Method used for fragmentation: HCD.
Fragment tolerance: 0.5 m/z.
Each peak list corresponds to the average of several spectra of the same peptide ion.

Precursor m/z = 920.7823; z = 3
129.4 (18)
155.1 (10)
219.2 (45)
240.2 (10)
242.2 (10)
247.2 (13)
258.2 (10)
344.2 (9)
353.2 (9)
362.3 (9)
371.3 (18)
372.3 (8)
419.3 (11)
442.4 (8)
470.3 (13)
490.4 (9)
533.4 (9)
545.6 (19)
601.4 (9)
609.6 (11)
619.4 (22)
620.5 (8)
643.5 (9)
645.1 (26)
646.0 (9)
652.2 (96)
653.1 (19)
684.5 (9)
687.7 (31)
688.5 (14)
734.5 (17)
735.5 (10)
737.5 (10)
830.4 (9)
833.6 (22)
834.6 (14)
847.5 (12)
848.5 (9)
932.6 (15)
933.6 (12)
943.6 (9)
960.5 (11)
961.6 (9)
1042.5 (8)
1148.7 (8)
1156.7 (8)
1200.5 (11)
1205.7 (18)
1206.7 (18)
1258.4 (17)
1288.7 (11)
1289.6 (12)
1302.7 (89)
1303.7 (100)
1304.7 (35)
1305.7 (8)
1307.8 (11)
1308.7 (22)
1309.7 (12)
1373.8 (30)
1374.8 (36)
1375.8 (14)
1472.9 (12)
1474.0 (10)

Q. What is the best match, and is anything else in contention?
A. FVDGNGQELEQAVAPGSEVVDEASGKK [0.99]

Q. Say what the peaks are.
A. a2 219.2; b2 247.2; b3-H2O 344.2; b3 362.3; b4 or y4 419.3; y5 490.4; b5 533.4; y6-H2O or y18+++ 601.4; y6 619.4; y6 iso1 620.5; y13++ 652.2; y14++ 687.7; y7 734.5; y7 iso1 735.5; b8-NH3 830.4; y8 833.6; y8 iso1 834.6; b8 847.5; y9 932.6; b9-NH3 943.6; b9 960.5; b9 iso1 961.6; y11 1148.7; y24++ or b11-NH3 1200.5; y12 1205.7; b12 1288.7; y13 1302.7; y14 1373.8; y15 1472.9; y15 iso1 1474.0

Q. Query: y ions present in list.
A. y5, y6, y7, y8, y9, y11, y12, y13, y14 and y15.

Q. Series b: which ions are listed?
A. b2, b3, b5, b8, b9 and b12.

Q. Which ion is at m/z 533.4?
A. The ion b5 gives the peak at m/z 533.4; it corresponds to the first 5 residues (FVDGN), charge 1+.